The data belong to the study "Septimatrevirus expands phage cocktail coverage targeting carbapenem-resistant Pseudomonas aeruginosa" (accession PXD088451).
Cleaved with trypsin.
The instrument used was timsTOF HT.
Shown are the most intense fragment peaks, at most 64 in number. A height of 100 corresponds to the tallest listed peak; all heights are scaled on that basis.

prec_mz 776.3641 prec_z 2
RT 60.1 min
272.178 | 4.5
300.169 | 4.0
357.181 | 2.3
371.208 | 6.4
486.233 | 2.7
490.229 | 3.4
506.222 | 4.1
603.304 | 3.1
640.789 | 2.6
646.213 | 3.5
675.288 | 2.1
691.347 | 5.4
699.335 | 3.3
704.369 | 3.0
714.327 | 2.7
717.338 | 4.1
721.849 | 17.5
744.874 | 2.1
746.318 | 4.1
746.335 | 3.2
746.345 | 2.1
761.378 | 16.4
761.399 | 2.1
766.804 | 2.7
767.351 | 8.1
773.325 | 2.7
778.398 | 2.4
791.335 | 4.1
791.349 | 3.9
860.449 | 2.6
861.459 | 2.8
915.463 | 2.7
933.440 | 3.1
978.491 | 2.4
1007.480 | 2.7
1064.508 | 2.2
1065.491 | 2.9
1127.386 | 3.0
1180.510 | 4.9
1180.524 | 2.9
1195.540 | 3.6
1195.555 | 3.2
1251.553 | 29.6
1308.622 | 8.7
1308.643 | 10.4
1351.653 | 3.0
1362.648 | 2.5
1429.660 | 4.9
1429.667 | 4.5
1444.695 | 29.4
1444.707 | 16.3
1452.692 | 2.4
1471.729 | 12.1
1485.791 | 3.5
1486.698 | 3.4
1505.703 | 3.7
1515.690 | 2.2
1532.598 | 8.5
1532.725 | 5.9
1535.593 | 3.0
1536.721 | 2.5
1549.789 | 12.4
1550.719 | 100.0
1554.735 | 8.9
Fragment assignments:
mz,ion
490.23,y4
603.30,y5
704.37,y6
761.38,y7
860.45,y8
1007.48,y9
1195.54,y11
1308.62,y12
357.18,b3
791.35,b7
773.33,b7-H2O
767.35,precursor-H2O^2
861.46,y8 isotope
Candidate peptides:
#1 (+57.02)-GELGMM(+15.99)VGTLEEGR, probability 0.30
#2 something unlisted, probability 0.70
Measured neutral mass: 1550.714 Da